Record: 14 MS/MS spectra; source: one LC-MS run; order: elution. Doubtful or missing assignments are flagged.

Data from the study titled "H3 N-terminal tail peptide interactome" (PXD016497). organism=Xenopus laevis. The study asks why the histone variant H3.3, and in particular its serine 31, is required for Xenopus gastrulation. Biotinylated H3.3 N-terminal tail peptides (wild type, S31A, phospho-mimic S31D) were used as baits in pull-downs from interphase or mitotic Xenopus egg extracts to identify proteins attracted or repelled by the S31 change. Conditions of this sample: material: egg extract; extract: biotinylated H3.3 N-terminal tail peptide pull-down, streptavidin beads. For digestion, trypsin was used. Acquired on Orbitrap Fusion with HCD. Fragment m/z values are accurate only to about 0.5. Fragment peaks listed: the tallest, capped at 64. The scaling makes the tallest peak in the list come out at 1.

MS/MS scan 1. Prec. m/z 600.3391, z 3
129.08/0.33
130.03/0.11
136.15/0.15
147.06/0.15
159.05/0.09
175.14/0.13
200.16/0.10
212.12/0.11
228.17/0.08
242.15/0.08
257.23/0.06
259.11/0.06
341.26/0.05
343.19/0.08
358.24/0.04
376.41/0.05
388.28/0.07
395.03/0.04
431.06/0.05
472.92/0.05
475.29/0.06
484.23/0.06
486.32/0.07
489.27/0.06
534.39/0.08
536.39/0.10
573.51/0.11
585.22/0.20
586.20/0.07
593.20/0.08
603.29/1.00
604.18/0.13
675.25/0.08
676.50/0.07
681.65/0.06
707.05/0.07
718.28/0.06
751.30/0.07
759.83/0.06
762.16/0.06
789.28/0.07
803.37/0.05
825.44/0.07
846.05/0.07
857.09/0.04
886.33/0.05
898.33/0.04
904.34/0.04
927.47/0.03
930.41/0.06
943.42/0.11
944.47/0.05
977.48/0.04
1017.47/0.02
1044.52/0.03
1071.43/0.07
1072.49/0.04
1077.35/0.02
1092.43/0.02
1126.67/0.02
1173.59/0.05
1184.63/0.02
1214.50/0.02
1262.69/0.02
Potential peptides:
  TQKQELEDVKVNVLR (prob. 50%)
  anything else (prob. 50%)
Peaks accounted for:
ion	m/z
y(1)	175.14
b(2)-H2O	212.12
b(3)	358.24
y(4)-NH3	484.23
b(4)	486.32
y(9) 2+ or b(9) 2+	536.39
y(10) 2+	593.20
b(12) 2+	707.05
y(10)	1184.63

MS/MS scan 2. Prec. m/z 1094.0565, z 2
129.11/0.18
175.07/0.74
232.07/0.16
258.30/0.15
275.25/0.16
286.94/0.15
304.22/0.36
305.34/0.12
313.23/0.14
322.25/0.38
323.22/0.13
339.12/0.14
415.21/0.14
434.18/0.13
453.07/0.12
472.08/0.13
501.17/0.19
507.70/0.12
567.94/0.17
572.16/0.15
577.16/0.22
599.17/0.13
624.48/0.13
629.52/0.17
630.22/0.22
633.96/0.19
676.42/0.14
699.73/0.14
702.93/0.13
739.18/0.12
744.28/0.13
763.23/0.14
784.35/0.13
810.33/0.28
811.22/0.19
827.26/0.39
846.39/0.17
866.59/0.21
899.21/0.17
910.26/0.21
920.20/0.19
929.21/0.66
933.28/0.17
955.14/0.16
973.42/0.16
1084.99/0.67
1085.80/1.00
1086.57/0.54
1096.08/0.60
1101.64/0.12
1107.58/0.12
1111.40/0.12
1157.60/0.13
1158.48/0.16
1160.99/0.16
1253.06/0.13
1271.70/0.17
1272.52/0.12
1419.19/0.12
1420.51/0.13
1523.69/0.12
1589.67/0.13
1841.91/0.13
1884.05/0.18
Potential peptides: unassigned

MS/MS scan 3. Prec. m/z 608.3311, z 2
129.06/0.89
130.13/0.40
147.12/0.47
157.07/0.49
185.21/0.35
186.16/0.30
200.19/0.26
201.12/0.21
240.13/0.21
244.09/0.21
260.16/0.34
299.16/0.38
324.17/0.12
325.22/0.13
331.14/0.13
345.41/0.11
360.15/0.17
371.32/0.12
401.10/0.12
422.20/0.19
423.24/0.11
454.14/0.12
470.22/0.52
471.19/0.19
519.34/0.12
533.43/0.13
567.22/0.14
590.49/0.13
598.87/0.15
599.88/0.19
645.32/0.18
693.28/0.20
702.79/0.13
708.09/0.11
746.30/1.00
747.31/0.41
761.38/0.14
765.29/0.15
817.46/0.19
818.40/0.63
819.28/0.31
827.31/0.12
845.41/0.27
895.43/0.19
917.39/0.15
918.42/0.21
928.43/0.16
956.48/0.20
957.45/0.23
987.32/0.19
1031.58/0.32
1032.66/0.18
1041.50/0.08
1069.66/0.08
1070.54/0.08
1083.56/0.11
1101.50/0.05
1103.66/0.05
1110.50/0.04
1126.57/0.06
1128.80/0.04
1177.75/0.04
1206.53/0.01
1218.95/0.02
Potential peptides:
  AINVGELTSSPK (prob. 95%)
Modified residues: none
Monoisotopic mass: 1214.6507 Da
Error: -2.5 ppm
Bonds covered: 8 of 11
From protein: MRH domain-containing protein (igf2r.L, A0A974CW30)
Order not shown by the fragments: A1-I2, E6-L7, T8-S9
Peaks accounted for:
ion	m/z
y(1)-H2O	129.06
y(1)	147.12
a(2)	157.07
b(2)	185.21
y(2)	244.09
b(3)	299.16
y(3)	331.14
y(5)	519.34
b(6)-NH3	567.22
y(7)	761.38
y(8)	818.40
y(8) isotope	819.28
y(9)	917.39
y(10)	1031.58
y(10) isotope	1032.66
b(11)	1069.66
y(11)-H2O	1126.57

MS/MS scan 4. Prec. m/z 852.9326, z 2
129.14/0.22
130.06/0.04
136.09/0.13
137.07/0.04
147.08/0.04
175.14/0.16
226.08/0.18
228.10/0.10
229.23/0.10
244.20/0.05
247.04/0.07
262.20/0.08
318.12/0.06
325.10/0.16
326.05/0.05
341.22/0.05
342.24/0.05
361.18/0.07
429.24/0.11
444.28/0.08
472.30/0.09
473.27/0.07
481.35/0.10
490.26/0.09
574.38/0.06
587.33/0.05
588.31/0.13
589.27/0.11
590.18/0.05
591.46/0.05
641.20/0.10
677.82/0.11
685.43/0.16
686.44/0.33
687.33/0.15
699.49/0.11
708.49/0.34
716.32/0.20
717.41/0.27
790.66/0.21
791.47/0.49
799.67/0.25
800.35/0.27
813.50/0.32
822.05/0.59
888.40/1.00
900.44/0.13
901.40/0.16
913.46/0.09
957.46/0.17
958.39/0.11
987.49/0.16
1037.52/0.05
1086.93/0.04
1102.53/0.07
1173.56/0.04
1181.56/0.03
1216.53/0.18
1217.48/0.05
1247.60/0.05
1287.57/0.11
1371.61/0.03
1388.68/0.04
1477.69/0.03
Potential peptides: none found

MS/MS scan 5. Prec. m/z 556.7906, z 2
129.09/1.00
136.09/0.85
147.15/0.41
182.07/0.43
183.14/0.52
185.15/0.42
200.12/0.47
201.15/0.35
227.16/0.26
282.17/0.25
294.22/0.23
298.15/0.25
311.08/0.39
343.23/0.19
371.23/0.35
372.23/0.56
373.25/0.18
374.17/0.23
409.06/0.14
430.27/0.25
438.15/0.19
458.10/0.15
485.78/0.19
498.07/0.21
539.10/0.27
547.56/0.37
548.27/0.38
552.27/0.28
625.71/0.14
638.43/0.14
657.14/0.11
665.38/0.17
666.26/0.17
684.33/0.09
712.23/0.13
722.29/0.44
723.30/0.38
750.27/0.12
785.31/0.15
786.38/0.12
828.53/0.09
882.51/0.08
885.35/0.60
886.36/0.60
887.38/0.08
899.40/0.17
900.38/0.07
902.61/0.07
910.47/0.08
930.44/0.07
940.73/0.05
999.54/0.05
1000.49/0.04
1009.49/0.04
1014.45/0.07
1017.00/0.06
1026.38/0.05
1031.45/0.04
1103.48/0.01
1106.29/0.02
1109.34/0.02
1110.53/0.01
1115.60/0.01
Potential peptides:
  QVYGLNFGSK (prob. 95%)
Modified residues: none
Monoisotopic mass: 1111.5662 Da
Error: +0.4 ppm
Bonds covered: 6 of 9
Order not shown by the fragments: Q1-V2, F7-S9
Peaks accounted for:
ion	m/z
y(1)-H2O	129.09
imm Y	136.09
y(1)	147.15
a(2)	200.12
b(3)-NH3	374.17
b(4)-H2O	430.27
y(4)	438.15
precursor-H2O 2+	547.56
y(5)	552.27
y(6)	665.38
y(7)	722.29
y(8)	885.35

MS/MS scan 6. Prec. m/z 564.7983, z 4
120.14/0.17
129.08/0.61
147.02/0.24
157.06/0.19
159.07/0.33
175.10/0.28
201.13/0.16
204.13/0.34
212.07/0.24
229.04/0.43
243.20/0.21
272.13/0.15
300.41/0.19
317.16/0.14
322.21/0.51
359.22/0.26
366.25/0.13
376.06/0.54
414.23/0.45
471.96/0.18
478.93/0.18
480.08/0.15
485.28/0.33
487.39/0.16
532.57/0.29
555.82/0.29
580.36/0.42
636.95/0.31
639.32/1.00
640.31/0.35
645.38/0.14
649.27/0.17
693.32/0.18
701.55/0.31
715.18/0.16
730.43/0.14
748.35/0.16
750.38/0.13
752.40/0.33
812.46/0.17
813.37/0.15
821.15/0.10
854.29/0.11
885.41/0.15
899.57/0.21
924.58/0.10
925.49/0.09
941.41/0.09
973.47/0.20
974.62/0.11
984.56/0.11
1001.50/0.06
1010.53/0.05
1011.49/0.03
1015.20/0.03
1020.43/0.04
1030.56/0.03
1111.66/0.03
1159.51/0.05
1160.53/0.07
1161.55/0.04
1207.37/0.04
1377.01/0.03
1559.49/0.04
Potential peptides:
  KSIGVNQQEIWNEAKENIR (prob. 98%)
Modified residues: none
Monoisotopic mass: 2255.1658 Da
Error: -0.8 ppm
Bonds covered: 8 of 18
From protein: Cytosol aminopeptidase (lap3.L, A0A974I2Y8)
Order not shown by the fragments: K1-V5, N12-E13, A14-I18
Peaks accounted for:
ion	m/z
y(1)-H2O	157.06
imm W	159.07
y(1)	175.10
b(5) 2+	243.20
b(6) 2+	300.41
b(5)	485.28
y(8) 2+	487.39
y(9) 2+	580.36
y(10) 2+	636.95
y(11) 2+	701.55
y(6)	730.43
y(8)	973.47
y(8) isotope	974.62
b(9)	984.56
y(9)	1159.51

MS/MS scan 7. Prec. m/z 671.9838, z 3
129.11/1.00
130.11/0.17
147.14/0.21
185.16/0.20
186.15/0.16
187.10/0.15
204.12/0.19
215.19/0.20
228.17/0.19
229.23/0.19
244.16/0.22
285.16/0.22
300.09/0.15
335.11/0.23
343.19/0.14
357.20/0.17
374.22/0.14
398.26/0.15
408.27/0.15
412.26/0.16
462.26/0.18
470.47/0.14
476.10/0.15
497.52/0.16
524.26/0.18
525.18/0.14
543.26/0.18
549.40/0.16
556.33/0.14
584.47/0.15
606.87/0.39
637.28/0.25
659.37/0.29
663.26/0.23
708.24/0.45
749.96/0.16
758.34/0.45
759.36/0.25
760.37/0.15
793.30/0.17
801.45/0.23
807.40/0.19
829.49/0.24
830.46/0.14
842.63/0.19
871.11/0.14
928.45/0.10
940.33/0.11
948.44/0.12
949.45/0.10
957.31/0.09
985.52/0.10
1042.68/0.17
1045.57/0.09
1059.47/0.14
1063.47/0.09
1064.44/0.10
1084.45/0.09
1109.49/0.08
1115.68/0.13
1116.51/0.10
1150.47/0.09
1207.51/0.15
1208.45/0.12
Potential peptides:
  AHSPMIAVGSDDSSPNIMGK (prob. 99%)
Modified residues: none
Monoisotopic mass: 2012.9296 Da
Error: +0.0 ppm
Bonds covered: 11 of 19
Order not shown by the fragments: A1-M5, D12-S14, P15-I17
Peaks accounted for:
ion	m/z
y(1)-H2O	129.11
y(1)	147.14
y(2)	204.12
y(3)	335.11
b(5)	524.26
b(6)	637.28
y(6)	659.37
b(7)	708.24
b(8)	807.40
y(9)	948.44
y(10)	1063.47
y(11)	1150.47
y(12)	1207.51
y(12) isotope	1208.45

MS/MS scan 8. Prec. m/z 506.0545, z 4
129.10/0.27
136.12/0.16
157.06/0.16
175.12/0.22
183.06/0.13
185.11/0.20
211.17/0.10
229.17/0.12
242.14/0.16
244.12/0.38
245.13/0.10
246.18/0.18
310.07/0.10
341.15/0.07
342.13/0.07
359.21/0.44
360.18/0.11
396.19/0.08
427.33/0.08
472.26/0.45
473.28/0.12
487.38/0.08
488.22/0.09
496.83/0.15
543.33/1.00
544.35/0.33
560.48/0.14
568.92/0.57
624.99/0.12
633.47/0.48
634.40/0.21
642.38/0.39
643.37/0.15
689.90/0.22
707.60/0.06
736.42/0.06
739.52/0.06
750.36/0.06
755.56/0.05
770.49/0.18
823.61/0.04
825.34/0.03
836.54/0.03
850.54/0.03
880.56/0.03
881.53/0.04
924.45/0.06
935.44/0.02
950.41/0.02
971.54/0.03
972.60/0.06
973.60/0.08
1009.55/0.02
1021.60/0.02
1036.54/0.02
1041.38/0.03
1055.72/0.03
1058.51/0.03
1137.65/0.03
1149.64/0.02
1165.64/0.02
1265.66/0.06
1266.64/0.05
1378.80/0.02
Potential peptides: unidentified

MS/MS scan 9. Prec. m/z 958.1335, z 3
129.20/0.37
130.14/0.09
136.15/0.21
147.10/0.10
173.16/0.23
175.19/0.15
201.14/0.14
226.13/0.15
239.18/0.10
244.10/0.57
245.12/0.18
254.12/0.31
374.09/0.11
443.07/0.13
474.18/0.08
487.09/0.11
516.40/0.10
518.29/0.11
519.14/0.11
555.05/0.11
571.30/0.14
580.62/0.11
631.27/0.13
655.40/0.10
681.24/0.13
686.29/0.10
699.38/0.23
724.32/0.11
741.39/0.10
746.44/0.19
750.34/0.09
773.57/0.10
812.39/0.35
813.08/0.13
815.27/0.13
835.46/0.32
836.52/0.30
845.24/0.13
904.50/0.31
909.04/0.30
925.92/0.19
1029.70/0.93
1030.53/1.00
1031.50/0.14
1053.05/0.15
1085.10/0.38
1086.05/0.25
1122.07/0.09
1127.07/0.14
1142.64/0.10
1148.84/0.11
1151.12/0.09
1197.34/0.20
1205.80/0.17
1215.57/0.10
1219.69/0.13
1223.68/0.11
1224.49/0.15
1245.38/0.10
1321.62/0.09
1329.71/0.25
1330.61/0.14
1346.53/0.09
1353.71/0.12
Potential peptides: unknown

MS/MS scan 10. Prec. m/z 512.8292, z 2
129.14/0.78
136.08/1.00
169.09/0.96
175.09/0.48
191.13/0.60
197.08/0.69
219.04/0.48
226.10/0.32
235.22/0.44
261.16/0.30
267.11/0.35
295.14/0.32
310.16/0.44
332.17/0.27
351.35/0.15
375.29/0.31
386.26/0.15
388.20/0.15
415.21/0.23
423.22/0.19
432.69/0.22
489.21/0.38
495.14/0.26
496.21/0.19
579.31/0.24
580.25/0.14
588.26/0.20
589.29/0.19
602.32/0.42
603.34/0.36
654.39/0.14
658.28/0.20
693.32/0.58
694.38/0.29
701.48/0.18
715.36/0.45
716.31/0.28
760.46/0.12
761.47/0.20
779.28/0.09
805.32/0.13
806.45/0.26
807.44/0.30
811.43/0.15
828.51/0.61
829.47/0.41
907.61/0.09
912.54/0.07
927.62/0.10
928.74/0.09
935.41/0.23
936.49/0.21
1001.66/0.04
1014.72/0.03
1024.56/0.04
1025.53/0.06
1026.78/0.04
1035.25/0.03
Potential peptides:
  VPLLQVISR (prob. 40%)
  VPLIQVISR (prob. 40%)
  anything else (prob. 20%)
Leucine and isoleucine cannot be told apart here.
Peaks accounted for for the first candidate:
ion	m/z
a(2)	169.09
y(1)	175.09
b(2)	197.08
b(3)	310.16
y(3)	375.29
y(7) 2+	415.21
b(4)	423.22
y(5)	602.32
y(6)	715.36
y(7)-NH3	811.43
y(7)	828.51
y(7) isotope	829.47
y(8)-H2O	907.61

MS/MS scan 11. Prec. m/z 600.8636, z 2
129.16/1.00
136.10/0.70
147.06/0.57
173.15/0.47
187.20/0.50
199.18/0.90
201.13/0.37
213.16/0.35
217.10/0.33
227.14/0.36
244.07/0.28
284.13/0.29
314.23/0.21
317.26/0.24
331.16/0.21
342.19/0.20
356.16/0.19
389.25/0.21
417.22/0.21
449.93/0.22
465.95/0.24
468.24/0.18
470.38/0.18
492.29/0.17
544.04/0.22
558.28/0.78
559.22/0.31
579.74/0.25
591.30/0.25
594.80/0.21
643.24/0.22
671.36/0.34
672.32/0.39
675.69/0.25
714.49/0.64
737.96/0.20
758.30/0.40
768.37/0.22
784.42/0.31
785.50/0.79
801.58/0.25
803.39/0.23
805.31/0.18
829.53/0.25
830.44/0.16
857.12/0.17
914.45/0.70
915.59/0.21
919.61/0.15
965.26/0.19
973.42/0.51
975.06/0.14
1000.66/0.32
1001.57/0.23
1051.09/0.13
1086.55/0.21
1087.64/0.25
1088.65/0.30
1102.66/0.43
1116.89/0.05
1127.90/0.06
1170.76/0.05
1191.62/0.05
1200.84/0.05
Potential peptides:
  LSSELLGALVAK (prob. 90%)
Modified residues: none
Monoisotopic mass: 1199.7125 Da
Error: +0.1 ppm
Bonds covered: 7 of 11
Order not shown by the fragments: S3-E4, G7-L9, V10-A11
Peaks accounted for:
ion	m/z
y(1)	147.06
a(2)	173.15
b(2)	201.13
y(3)	317.26
b(4)	417.22
y(6)	558.28
y(6) isotope	559.22
b(6)	643.24
y(7)	671.36
y(8)	784.42
y(10)	1000.66
y(10) isotope	1001.57
y(11)	1087.64

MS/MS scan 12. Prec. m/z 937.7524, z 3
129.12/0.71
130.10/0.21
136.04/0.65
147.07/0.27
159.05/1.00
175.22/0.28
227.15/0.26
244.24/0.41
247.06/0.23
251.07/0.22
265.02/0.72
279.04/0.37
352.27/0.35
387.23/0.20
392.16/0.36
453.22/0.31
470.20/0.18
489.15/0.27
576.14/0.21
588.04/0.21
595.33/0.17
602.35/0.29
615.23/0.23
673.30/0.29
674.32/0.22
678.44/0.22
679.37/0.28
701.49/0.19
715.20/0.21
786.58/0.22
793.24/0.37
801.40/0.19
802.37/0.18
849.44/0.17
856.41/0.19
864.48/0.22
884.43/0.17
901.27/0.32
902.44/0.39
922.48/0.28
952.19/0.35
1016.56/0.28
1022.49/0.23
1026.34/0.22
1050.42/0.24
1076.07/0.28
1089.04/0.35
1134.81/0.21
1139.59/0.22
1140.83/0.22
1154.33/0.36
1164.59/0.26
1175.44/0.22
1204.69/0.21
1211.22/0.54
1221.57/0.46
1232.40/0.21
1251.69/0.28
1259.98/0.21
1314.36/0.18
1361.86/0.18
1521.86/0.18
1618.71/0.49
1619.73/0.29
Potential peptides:
  EYWDYEAHVPNWGNQEDYQLVR (prob. 99%)
Modified residues: none
Monoisotopic mass: 2810.2361 Da
Error: -0.3 ppm
Bonds covered: 11 of 21
Order not shown by the fragments: E1-Y2, W3-V9, N11-W12, Y18-Q19, L20-V21
Peaks accounted for:
ion	m/z
imm Y	136.04
b(2) 2+	147.07
imm W	159.05
y(1)	175.22
a(2)	265.02
y(3)	387.23
b(4)-H2O	576.14
y(5)	678.44
y(6)	793.24
y(7)	922.48
y(8)	1050.42
y(9)	1164.59
b(9)-H2O	1175.44
y(10)	1221.57
y(20) 2+	1259.98
y(12)	1521.86
y(13)	1618.71
y(13) isotope	1619.73

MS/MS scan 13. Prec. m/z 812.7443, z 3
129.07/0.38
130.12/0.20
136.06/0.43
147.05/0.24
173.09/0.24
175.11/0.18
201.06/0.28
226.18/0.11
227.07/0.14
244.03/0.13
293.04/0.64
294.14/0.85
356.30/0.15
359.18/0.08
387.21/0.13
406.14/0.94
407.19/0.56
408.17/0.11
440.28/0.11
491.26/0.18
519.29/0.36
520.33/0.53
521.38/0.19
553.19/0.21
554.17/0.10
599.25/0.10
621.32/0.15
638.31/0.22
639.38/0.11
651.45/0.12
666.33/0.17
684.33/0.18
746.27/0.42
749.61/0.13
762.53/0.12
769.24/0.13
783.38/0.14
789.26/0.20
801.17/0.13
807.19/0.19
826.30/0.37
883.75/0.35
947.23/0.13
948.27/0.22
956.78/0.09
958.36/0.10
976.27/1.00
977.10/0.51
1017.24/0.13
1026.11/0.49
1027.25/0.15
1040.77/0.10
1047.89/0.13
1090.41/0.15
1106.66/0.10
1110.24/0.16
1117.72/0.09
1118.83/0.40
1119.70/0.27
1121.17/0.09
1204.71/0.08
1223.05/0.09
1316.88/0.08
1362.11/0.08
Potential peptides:
  AEGEVGKDLLQRVEELYNSMR (prob. 98%)
Modified residues: none
Monoisotopic mass: 2435.2115 Da
Error: -0.2 ppm
Bonds covered: 9 of 20
From protein: Nuclear prelamin A recognition factor-like protein (XELAEV_18047778mg, A0A974BVB2)
Order not shown by the fragments: G6-K7, L9-E15, L16-M20
Peaks accounted for:
ion	m/z
imm Y	136.06
a(2)	173.09
y(1)	175.11
b(2)	201.06
a(4)	359.18
b(4)	387.21
y(17) 3+	684.33
y(19) 3+	746.27
y(12) 2+ or b(8)-NH3	769.24
y(6)	783.38
y(20) 3+	789.26
y(13) 2+	826.30
y(14) 2+	883.75
y(16) 2+	976.27
y(18) 2+	1090.41
y(19) 2+	1118.83

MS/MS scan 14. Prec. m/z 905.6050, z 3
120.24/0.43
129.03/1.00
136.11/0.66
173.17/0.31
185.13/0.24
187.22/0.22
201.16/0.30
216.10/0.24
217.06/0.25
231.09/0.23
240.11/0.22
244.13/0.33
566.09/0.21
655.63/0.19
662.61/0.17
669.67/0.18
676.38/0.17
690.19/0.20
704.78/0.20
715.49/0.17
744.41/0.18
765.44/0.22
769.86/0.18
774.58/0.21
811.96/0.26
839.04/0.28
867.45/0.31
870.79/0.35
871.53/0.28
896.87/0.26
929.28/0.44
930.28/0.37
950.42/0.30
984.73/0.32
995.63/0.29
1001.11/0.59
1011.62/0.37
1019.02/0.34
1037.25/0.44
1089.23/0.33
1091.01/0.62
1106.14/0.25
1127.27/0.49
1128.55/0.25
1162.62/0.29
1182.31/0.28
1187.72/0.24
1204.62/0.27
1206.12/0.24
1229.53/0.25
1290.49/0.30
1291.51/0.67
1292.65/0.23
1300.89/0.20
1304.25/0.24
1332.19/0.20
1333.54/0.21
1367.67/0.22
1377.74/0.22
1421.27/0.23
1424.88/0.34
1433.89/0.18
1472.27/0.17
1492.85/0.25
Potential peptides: unidentified